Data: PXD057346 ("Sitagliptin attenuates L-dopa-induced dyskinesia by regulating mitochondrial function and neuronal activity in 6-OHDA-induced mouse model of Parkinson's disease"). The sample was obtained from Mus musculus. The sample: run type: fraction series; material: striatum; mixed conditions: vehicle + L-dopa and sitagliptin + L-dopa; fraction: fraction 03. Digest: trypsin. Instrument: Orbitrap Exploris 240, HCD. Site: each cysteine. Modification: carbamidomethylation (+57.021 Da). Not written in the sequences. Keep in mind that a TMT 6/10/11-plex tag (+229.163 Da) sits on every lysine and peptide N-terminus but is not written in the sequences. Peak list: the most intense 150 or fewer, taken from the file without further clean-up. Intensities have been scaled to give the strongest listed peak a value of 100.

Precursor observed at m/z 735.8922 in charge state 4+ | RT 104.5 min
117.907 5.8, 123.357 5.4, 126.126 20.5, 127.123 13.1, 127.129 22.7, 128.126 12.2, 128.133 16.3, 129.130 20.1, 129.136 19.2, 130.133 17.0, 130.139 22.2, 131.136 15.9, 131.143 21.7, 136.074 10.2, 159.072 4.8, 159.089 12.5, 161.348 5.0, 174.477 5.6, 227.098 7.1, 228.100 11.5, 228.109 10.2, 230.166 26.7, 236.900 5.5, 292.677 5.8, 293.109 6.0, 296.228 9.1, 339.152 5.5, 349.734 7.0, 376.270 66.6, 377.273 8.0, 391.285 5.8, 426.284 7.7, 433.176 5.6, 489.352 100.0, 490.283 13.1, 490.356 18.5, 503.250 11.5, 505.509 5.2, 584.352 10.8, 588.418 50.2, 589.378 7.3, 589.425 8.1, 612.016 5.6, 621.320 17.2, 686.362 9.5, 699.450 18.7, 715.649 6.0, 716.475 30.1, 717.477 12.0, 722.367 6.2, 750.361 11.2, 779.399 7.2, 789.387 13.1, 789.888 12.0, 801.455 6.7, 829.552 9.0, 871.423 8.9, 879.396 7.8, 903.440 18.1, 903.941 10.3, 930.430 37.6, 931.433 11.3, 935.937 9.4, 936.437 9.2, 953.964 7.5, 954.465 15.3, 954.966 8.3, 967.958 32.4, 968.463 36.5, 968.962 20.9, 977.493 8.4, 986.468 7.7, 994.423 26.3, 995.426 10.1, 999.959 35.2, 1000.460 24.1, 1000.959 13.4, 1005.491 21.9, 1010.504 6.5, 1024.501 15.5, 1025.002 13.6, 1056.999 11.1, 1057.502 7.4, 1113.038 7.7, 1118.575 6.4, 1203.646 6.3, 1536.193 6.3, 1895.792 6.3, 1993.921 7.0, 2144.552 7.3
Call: M(ox)LMEEDPEKYEELLQVIK
Confidence: 0.98
Molecular formula: C123[13C]12H221N24[15N]3O40S2
Monoisotopic mass: 2939.5844 Da
Intensity explained: 67%
Protein: NADPH-dependent 3-demethoxyubiquinone 3-hydroxylase, mitochondrial (Coq7, P97478)
Ions assigned:
y2	489.352
y1	376.270
y3	588.418
b6-CH4SO	930.430
b12^2+	999.959
y4	716.475
intact tag	230.166
b6	994.423
b12^2+ isotope	1000.460
tag reporter	127.129
tag reporter	130.139
int. PEKYEE	1005.491
tag reporter	131.143
tag reporter	126.126
tag reporter	129.130
tag reporter	129.136
y4-NH3	699.450
y2 isotope	490.356
b3	621.320
tag reporter	130.133
tag reporter	128.133
tag reporter	131.136
b12^2+ 2nd isotope	1000.959
b9^2+	789.387
tag reporter	127.123
b2	490.283
tag reporter	128.126
b9^2+ isotope	789.888
y4 isotope	717.477
b6-CH4SO isotope	931.433
b4	750.361
int. PEK	584.352
Y immonium	136.074
b6 isotope	995.426
b4-CH4SO	686.362
y5	829.552
y3 isotope	589.425
y1 isotope	377.273
b5	879.396
b14^2+	1113.038
b2-CH4SO	426.284
int. EKYE	779.399
int. PE	227.098
a4	722.367
int. YE	293.109